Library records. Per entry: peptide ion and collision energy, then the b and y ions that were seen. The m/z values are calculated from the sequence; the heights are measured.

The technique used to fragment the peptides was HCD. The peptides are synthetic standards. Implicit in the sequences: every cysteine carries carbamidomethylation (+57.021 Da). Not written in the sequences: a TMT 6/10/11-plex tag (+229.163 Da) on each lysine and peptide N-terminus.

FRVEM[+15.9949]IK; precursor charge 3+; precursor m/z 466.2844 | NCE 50
BEGIN PEAKS
- 376.276,100 y1
- 267.173,65 b2++
- 377.239,48 b1
- 381.229,35 b4++
- 489.360,31 y2
- 761.451,11 b4
- 1020.607,9 y6
- 533.340,8 b2
- 632.408,3 b3
END PEAKS

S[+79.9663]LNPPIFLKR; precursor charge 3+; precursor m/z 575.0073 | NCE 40
BEGIN PEAKS
- 550.363,100 y7++
- 624.296,40 b3
- 175.119,35 y1
- 607.385,18 y8++
- 501.837,14 y6++
- 663.927,13 y9++
- 1002.666,12 y6
- 397.169,11 b1
- 1099.719,11 y7
- 792.529,7 y4
- 396.768,5 y4++
- 774.951,4 b9++
- 323.234,3 y3++
- 532.377,3 y2
- 645.461,3 y3
- 905.613,3 y5
END PEAKS

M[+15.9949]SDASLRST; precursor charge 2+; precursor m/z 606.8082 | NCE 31
BEGIN PEAKS
- 634.352,100 y6
- 579.265,42 b3
- 836.411,26 y8
- 749.379,17 y7
- 503.763,16 b7++
- 737.334,13 b5
- 850.418,11 b6
- 547.279,10 b8++
- 377.206,8 b1
- 207.098,7 y2
- 650.302,7 b4
- 563.315,5 y5
- 120.066,3 y1
- 363.199,2 y3
- 476.283,2 y4
END PEAKS

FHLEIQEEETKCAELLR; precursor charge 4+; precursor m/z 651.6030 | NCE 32
BEGIN PEAKS
- 514.298,100 b2
- 378.716,77 b4++
- 803.919,54 y11++
- 756.424,45 b4
- 867.948,39 y12++
- 739.398,35 y10++
- 924.490,27 y13++
- 257.652,26 b2++
- 314.194,22 b3++
- 377.239,21 b1
- 627.382,20 b3
- 674.876,20 y9++
- 610.355,19 y8++
- 175.119,17 y1
- 435.258,13 b5++
- 989.012,12 y14++
- 761.397,11 y6
- 869.508,11 b5
- 401.287,8 y3
- 499.287,8 b6++
- 559.831,7 y7++
- 601.367,6 y5
- 288.203,4 y2
- 530.330,4 y4
- 563.808,4 b7++
- 997.567,2 b6
- 1045.554,2 y15++
- 1219.703,1 y8
- 1477.788,1 y10
- 1606.831,1 y11
END PEAKS

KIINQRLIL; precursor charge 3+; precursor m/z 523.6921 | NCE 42
BEGIN PEAKS
- 350.760,100 b2++
- 464.323,87 b4++
- 407.302,79 b3++
- 294.218,75 b1++
- 528.352,54 b5++
- 756.473,25 y6
- 869.557,21 y7
- 982.641,19 y8
- 132.102,15 y1
- 245.186,14 y2
- 642.430,14 y5
- 587.428,8 b1
- 606.403,5 b6++
- 491.824,4 y8++
- 700.512,4 b2
- 813.596,2 b3
- 927.639,2 b4
- 1055.698,2 b5
- 662.945,1 b7++
END PEAKS

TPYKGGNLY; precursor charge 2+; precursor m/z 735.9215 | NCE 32
BEGIN PEAKS
- 1140.625,100 y8
- 331.218,55 b1
- 588.843,55 b7++
- 645.385,38 b8++
- 570.816,14 y8++
- 474.800,11 b4++
- 880.509,10 y6
- 531.821,6 b6++
- 1043.572,6 y7
- 503.310,5 b5++
- 591.334,4 b3
- 295.165,2 y2
- 948.592,2 b4
- 1176.678,2 b7
- 182.081,1 y1
END PEAKS

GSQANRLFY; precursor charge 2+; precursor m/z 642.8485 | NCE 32
BEGIN PEAKS
- 422.235,100 b6++
- 573.319,60 b4
- 552.312,59 b8++
- 502.282,52 b3
- 687.362,32 b5
- 329.150,31 y2
- 478.777,27 b7++
- 783.415,21 y6
- 374.224,18 b2
- 998.505,18 y8
- 182.081,14 y1
- 287.192,13 b1
- 598.335,9 y4
- 712.378,9 y5
- 956.547,3 b7
END PEAKS

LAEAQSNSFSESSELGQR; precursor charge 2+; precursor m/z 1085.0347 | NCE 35
BEGIN PEAKS
- 343.254,100 b1
- 543.334,94 b3
- 414.291,69 b2
- 175.119,56 y1
- 614.371,50 b4
- 776.390,44 y7
- 742.430,38 b5
- 1626.735,31 y15
- 1226.565,25 y11
- 1427.640,25 y13
- 1826.815,25 y17
- 360.199,19 y3
- 829.462,19 b6
- 943.505,19 b7
- 1030.537,19 b8
- 1340.608,19 y12
- 1555.698,19 y14
- 689.358,12 y6
- 905.432,12 y8
- 992.464,12 y9
- 1139.533,12 y10
- 1393.680,12 b11
END PEAKS

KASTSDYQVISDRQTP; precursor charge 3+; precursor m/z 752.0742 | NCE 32
BEGIN PEAKS
- 524.806,100 b6++
- 670.367,89 b8++
- 719.901,50 b9++
- 816.421,29 y7
- 606.337,26 b7++
- 703.337,26 y6
- 501.278,18 y4
- 915.489,16 y8
- 776.443,12 b10++
- 116.071,11 y1
- 1206.611,10 y10
- 423.776,8 b4++
- 373.252,7 b3++
- 467.292,7 b5++
- 877.472,7 b12++
- 1043.548,6 y9
- 217.118,5 y2
- 329.736,5 b2++
- 616.305,4 y5
- 1070.076,4 b15++
- 294.218,3 b1++
- 587.428,3 b1
- 819.959,3 b11++
- 1211.667,3 b7
- 1019.552,2 b14++
- 1339.726,2 b8
- 745.497,1 b3
- 955.523,1 b13++
- 1321.638,1 y11
- 1408.670,1 y12
END PEAKS

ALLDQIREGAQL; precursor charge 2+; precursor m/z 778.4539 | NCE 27
BEGIN PEAKS
- 642.402,100 b4
- 914.505,65 y8
- 712.907,57 b11++
- 301.207,37 b1
- 770.461,31 b5
- 414.291,30 b2
- 527.375,23 b3
- 584.848,20 b8++
- 1255.700,15 y11
- 1142.616,14 y10
- 520.327,13 b7++
- 648.877,13 b10++
- 673.363,12 y6
- 883.545,11 b6
- 1029.532,11 y9
- 260.160,8 y2
- 786.447,6 y7
- 613.359,4 b9++
- 517.262,3 y5
- 1296.747,3 b10
- 388.219,1 y4
END PEAKS

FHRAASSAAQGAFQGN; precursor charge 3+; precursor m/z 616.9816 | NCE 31
BEGIN PEAKS
- 692.868,100 b12++
- 657.349,63 b11++
- 766.402,26 b13++
- 628.839,25 b10++
- 133.061,20 y1
- 190.082,17 y2
- 564.809,17 b9++
- 830.431,15 b14++
- 318.141,9 y3
- 529.291,8 b8++
- 465.209,5 y4
- 493.772,2 b7++
- 858.942,2 b15++
- 1128.611,2 b9
- 377.239,1 b1
END PEAKS

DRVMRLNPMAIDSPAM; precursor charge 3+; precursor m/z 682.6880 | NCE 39
BEGIN PEAKS
- 821.442,100 b12++
- 707.386,47 b10++
- 150.058,33 y1
- 318.148,25 y3
- 671.868,25 b9++
- 345.197,16 b1
- 221.095,15 y2
- 557.821,14 b7++
- 763.928,14 b11++
- 864.958,12 b13++
- 444.258,7 b5++
- 501.298,7 b2
- 606.348,6 b8++
- 500.800,3 b6++
- 913.484,3 b14++
- 251.153,2 b2++
- 405.180,2 y4
- 731.407,1 b4
- 887.508,1 b5
- 949.003,1 b15++
END PEAKS